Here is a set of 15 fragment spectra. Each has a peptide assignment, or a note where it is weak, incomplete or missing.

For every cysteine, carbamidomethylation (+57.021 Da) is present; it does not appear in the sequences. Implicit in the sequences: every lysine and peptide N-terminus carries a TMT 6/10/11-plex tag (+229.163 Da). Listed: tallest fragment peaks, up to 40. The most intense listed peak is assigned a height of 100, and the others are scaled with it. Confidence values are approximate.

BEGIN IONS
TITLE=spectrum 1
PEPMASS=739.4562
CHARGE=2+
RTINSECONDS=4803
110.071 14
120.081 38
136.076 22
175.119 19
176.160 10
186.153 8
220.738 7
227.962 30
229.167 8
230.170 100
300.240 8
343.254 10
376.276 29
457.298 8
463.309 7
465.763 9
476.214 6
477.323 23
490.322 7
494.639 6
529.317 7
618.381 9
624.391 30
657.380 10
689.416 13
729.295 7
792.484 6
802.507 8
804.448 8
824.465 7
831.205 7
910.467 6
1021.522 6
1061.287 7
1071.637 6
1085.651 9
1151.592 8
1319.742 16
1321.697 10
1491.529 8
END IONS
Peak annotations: no ion series assigned
Rank 1: no confident match
Neutral mass: 1476.898 Da

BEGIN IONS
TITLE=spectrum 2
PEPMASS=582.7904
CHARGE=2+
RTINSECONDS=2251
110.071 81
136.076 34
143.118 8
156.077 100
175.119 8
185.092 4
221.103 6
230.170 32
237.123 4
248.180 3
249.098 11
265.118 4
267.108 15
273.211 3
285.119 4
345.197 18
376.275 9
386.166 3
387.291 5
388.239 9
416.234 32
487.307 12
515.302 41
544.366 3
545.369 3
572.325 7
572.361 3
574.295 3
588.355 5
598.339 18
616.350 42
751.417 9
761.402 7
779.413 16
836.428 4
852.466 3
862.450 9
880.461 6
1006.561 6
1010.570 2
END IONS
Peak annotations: no ion series assigned
Rank 1: unidentified
Neutral mass: 1163.566 Da

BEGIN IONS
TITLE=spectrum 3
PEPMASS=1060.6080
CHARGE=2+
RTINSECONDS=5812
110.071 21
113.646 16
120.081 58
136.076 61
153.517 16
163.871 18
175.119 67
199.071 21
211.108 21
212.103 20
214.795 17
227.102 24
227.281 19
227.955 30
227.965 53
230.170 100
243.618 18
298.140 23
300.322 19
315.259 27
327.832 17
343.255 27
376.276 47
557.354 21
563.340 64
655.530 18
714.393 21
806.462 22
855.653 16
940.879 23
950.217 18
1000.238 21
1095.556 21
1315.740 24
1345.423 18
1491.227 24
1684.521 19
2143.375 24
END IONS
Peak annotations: no ion series assigned
Rank 1: unassigned
Neutral mass: 2119.201 Da

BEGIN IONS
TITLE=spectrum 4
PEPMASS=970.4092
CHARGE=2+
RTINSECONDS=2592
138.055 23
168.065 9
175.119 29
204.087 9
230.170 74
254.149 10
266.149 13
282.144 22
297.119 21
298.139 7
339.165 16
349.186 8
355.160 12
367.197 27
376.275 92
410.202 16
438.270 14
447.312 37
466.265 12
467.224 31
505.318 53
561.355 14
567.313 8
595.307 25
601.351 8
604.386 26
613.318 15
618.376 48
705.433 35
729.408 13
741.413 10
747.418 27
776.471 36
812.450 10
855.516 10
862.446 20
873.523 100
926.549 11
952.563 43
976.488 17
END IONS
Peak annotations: no ion series assigned
Rank 1: none found
Neutral mass: 1938.804 Da

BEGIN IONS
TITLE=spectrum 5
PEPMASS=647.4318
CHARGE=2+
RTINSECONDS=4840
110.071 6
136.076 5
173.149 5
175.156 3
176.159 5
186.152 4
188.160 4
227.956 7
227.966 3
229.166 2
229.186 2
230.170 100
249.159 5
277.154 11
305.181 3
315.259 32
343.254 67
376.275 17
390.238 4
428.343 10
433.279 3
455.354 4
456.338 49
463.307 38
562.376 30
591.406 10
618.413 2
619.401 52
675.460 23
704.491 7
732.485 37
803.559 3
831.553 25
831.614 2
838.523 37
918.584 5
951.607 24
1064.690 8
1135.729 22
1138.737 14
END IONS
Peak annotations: no ion series assigned
Rank 1: unassigned
Neutral mass: 1292.849 Da

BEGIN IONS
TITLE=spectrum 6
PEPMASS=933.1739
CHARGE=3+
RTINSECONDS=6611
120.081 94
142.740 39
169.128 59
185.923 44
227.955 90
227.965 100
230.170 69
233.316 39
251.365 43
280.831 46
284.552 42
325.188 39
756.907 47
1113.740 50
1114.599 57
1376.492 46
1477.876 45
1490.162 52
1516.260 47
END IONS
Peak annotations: no ion series assigned
Rank 1: unassigned
Neutral mass: 2796.500 Da

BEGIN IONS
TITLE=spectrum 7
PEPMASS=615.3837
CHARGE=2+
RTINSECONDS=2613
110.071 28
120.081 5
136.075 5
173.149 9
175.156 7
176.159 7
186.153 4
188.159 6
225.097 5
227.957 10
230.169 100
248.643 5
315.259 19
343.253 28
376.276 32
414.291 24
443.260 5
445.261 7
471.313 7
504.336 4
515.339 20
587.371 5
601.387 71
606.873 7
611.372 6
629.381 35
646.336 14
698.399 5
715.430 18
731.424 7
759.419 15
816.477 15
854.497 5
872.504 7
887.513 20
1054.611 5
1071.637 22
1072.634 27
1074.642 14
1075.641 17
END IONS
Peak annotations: no ion series assigned
Rank 1: no peptide assigned
Neutral mass: 1228.753 Da

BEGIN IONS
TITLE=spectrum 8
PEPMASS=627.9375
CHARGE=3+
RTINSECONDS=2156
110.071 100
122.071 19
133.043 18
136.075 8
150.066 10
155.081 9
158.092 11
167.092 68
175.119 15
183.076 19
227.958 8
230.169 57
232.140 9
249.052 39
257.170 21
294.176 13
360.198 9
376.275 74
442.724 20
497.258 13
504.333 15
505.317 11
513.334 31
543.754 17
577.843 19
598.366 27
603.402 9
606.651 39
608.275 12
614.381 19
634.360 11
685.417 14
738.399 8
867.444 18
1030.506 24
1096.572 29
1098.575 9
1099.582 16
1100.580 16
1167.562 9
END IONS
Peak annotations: no ion series assigned
Rank 1: unknown
Neutral mass: 1880.791 Da

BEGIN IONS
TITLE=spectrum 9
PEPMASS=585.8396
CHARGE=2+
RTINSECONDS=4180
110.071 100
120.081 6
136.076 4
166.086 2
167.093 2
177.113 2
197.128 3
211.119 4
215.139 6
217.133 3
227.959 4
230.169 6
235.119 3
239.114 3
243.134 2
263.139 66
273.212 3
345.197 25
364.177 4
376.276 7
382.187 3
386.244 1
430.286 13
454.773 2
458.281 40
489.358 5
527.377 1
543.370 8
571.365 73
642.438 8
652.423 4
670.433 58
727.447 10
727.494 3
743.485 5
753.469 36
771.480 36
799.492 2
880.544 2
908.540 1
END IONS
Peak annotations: no ion series assigned
Rank 1: unidentified
Neutral mass: 1169.665 Da

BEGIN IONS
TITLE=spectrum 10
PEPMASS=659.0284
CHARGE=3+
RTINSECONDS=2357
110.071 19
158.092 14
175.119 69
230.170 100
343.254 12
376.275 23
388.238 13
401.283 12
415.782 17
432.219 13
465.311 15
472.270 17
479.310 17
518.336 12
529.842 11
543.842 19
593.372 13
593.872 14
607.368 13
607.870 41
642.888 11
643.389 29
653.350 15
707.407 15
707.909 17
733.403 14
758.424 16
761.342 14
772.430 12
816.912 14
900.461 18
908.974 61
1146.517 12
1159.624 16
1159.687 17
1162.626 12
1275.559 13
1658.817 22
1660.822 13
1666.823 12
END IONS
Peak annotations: no ion series assigned
Rank 1: unassigned
Neutral mass: 1974.063 Da

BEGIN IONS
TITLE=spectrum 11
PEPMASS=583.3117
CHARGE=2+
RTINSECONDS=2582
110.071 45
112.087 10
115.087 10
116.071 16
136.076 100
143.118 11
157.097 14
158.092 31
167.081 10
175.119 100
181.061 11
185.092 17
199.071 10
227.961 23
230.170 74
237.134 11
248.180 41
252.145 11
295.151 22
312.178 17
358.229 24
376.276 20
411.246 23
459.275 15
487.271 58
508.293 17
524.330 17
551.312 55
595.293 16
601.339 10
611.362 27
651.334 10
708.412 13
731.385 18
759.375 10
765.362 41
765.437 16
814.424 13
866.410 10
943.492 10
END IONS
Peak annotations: no ion series assigned
Rank 1: unassigned
Neutral mass: 1164.609 Da

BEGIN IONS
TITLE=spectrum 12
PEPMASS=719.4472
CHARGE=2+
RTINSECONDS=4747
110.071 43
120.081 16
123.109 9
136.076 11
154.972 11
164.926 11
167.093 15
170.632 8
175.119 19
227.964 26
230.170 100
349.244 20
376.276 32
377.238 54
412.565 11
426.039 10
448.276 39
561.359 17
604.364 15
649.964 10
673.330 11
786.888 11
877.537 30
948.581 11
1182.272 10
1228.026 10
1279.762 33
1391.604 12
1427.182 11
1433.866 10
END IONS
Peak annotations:
ion	m/z
y1 +K	376.28
y5	877.54
b1 +F	377.24
b2 +A	448.28
b3 +L	561.36
a1	349.24
imm F	120.08
imm Y	136.08
whole tag	230.17
Rank 1: FALPQYLK (30%); anything else (70%)
Neutral mass: 1436.880 Da

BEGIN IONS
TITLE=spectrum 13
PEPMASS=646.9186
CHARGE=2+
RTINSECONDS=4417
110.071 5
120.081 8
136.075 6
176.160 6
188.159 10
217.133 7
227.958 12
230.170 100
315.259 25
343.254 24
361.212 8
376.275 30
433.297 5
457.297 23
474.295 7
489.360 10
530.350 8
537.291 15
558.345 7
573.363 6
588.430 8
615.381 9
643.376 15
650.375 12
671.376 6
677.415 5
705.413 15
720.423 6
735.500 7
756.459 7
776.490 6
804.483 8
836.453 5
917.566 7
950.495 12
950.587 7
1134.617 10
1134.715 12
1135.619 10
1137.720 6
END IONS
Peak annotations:
ion	m/z
y1 +K	376.28
y2 +L	489.36
y3 +V	588.43
y4 +F	735.50
y6 +NT	950.59
b1 +L	343.25
b2 +N	457.30
b3 +T	558.35
b4 +F	705.41
b5 +V	804.48
b6 +L	917.57
a1	315.26
a3	530.35
a4	677.42
a5	776.49
imm F	120.08
whole tag	230.17
Rank 1: LNTFVLK (95%)
Mods: only the fixed ones
Neutral mass: 1291.823 Da

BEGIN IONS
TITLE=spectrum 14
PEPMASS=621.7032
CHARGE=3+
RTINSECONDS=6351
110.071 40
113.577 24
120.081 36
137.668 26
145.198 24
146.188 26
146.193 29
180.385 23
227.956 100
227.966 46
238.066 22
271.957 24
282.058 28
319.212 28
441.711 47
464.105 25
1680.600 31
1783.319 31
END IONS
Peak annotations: no ion series assigned
Rank 1: no reliable match
Neutral mass: 1862.088 Da

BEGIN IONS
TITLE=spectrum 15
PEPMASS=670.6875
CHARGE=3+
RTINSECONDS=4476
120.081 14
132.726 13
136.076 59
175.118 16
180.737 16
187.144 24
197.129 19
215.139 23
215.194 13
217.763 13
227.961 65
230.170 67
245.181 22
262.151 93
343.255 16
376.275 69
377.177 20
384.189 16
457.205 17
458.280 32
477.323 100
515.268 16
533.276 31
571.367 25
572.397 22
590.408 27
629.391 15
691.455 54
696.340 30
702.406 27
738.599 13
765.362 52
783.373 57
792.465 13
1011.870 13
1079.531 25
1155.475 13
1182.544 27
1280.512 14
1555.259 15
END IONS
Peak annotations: no ion series assigned
Rank 1: none found
Neutral mass: 2009.041 Da

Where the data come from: Species: Drosophila melanogaster. The peptides result from digestion with trypsin. Peptides were fragmented with HCD and the spectra were recorded on Orbitrap Fusion.